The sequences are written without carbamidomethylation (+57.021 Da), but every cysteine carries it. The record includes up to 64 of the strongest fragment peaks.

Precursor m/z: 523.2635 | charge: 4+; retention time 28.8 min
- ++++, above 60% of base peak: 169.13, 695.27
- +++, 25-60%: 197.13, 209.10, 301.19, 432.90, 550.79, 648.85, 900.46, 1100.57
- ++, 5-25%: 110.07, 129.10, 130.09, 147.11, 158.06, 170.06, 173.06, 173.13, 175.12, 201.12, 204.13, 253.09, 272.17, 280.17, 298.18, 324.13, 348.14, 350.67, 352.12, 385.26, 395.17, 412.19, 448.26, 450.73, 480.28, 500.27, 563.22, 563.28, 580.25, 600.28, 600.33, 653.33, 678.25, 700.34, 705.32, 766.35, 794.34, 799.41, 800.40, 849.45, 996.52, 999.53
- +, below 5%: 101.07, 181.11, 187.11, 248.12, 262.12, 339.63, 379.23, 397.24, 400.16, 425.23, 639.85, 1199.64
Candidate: AHDAQGDVPVTVTVHDFPGK (confident)
Modifications: none
Elemental formula: C92H140N26O30
Calculated mass: 2089.0229 Da
Precursor mass error: +1.0 ppm
Explained intensity: 87%
Bond coverage: 18 of 19
From protein: Complement C3 (C3, P01024)
Residues: 46-65
Neutral mass: 2089.025 Da
Residues the ladder does not order: A1-H2
Ions assigned:
695.27 → b7
169.13 → int. VP-CO
432.90 → y12^3
648.85 → y12^2
197.13 → int. VP
550.79 → y10^2
900.46 → y8
1100.57 → y10
301.19 → y3
209.10 → b2
700.34 → y6
173.13 → int. VT-CO
794.34 → b8
324.13 → b3
298.18 → int. PVT
395.17 → b4
110.07 → immonium H
600.33 → y11^2
448.26 → y4
201.12 → int. VT
999.53 → y9
129.10 → y1-H2O
348.14 → b7^2
147.11 → y1
450.73 → y8^2
799.41 → y7
580.25 → b6
563.28 → y5
500.27 → y9^2
766.35 → a8
350.67 → y6^2
563.22 → b6-NH3
204.13 → y2
173.06 → int. GD
678.25 → b7-NH3
253.09 → int. HD
280.17 → int. PVT-H2O
130.09 → y1-NH3
400.16 → int. HDF
1199.64 → y11
639.85 → y12-H2O^2
339.63 → b7-NH3^2
397.24 → int. VPVT
181.11 → a2
101.07 → immonium Q
262.12 → b5^2
187.11 → y2-NH3

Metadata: Taxon: Homo sapiens. Sample conditions: material: blood plasma. Peptide fragmentation: HCD.